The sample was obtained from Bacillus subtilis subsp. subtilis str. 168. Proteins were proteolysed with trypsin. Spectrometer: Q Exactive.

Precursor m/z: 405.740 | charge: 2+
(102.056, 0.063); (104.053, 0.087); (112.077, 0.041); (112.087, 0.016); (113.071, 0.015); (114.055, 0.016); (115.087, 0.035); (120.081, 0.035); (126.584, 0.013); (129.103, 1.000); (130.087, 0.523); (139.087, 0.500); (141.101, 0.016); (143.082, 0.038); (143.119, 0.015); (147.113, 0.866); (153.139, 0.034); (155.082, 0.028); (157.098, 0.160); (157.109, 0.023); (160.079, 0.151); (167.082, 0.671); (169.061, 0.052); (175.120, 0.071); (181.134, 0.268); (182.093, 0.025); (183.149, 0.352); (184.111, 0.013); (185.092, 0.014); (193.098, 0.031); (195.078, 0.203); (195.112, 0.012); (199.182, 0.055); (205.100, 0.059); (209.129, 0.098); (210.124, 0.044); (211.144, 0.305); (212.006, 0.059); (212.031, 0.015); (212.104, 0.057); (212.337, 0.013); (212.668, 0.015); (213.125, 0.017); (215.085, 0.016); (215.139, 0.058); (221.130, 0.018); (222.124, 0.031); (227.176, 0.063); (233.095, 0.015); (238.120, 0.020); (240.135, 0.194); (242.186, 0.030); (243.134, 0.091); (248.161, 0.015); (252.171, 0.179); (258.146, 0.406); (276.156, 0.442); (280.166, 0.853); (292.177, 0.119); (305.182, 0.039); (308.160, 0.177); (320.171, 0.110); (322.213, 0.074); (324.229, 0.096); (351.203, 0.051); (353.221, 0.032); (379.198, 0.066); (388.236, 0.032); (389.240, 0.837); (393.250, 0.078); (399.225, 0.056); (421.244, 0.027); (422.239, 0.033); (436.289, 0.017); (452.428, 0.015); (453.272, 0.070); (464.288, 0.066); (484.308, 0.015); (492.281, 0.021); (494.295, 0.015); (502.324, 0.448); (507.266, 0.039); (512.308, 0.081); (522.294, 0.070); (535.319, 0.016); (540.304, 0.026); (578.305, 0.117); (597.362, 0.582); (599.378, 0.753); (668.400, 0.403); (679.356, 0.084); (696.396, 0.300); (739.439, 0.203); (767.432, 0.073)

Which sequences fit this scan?
  AAS(-h2o)PIIEK, high, 90%

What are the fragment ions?
102.06 → imm(E)
115.09 → a2
129.10 → y1-H2O
130.09 → y1-NH3
143.08 → b2
147.11 → y1
184.11 → a3
212.10 → b3
238.12 → int. AS(-h2o)P
258.15 → y2-H2O
276.16 → y2
280.17 → int. S(-h2o)PI
324.23 → int. PII
351.20 → int. AS(-h2o)PI
389.24 → y3
393.25 → int. S(-h2o)PII
422.24 → b5
453.27 → int. PIIE
502.32 → y4
599.38 → y5
668.40 → y6
739.44 → y7

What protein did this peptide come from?
Large ribosomal subunit protein uL22 (rplV, P42060), residues 42 to 49.

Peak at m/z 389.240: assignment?
mz=389.240; ion=y3; description=the last 3 residues (IEK), charge 1+

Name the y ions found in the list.
y1, y2, y3, y4, y5, y6 and y7.

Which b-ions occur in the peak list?
b2, b3 and b5.